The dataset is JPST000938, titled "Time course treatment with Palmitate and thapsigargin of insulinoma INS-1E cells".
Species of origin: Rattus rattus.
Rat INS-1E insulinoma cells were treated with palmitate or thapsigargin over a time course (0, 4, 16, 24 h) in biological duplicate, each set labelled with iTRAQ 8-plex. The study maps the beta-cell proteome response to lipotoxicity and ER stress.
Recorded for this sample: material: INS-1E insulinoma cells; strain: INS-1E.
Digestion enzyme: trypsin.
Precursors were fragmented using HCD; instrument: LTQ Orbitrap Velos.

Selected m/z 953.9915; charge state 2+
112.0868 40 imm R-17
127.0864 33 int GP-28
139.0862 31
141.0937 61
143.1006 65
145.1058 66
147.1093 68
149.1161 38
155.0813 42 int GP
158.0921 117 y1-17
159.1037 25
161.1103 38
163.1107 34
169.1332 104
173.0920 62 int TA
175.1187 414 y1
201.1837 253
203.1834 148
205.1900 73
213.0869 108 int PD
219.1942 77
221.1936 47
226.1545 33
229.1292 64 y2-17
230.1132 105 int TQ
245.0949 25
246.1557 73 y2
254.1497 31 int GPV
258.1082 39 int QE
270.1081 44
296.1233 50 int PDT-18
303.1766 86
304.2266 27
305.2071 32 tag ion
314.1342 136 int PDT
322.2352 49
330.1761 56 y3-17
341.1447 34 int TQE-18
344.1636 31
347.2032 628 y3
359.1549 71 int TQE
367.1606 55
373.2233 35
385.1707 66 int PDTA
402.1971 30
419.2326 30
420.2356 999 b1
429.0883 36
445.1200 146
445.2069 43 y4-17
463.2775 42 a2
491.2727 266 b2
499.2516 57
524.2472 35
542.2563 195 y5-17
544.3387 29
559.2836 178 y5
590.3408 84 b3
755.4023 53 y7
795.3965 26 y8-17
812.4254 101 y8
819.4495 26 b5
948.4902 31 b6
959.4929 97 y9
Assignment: [iTRAQ8plex]-N[Deamidated]AVTQEFGPVPDTAR (confidence 99%)
Monoisotopic mass: 1905.9739 Da; Mass error: -2.9 ppm; Matched intensity: 70%; Bonds covered: 11 of 14; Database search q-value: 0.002; Protein: Aconitate hydratase, mitochondrial (Aco2, Q9ER34); Residues: 634-648; Observed mass: 1905.968 Da